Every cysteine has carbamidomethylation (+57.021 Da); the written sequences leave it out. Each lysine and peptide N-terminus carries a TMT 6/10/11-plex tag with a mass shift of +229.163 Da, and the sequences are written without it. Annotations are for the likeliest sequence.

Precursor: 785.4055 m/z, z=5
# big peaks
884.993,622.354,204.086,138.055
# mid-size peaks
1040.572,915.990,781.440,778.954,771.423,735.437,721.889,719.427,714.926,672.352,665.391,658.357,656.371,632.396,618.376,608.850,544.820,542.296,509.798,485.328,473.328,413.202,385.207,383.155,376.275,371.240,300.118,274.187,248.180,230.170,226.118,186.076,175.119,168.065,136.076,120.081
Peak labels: none made
Match: no confident match

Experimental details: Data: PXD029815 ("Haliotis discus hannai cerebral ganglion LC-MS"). The biological material was derived from Haliotis discus hannai. The sample: run type: fraction series; material: cerebral ganglion; time of day: 00:00 (group D) and 12:00 (group L) mixed in TMT set. For digestion, trypsin was used. Spectra were recorded on LTQ FT using HCD fragmentation.